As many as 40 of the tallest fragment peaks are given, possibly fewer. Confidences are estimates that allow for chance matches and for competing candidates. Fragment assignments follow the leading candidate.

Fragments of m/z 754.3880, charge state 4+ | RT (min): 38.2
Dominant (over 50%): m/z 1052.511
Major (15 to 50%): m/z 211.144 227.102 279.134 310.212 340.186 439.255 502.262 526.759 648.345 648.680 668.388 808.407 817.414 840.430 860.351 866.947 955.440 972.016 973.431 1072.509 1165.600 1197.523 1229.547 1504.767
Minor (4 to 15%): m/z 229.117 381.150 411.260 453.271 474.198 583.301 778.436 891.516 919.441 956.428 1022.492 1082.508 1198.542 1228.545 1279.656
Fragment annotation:
211.144	internal PI
227.102	internal EP
229.117	internal VE
310.212	internal IVP
340.186	internal PEI
439.255	internal PIVE
453.271	internal PEIL
502.262	y(13)³⁺
526.759	y(9)²⁺
583.301	y(10)²⁺
648.345	y(17)³⁺
648.680	y(17)³⁺+i
668.388	y(5)
808.407	y(14)-H2O²⁺
817.414	y(14)²⁺
840.430	y(7)
860.351	b(8)
866.947	y(15)²⁺
955.440	b(9)-H2O
972.016	y(17)²⁺
973.431	b(9)
1052.511	y(9)
1072.509	b(10)
1165.600	y(10)
1504.767	y(13)
Proposed peptide: ASIC[+57.0215]QQN[+0.9840]GIVPIVEPEILPDGDHDLKR
Assignment confidence: 70%
Next best: ASIC[+57.0215]QQ[+0.9840]NGIVPIVEPEILPDGDHDLKR, 10%; ASIC[+57.0215]Q[+0.9840]QNGIVPIVEPEILPDGDHDLKR, 10%
Positional isomers that this scan does not fully resolve.

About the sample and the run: Source species: Homo sapiens. Experimental condition: run type: fraction series; strain: Hep3B; material: cells; health: hepatocellular carcinoma; method: Q Exactive, data-dependent LC-MS/MS; fraction: fraction 2. The technique used to fragment the peptides was HCD.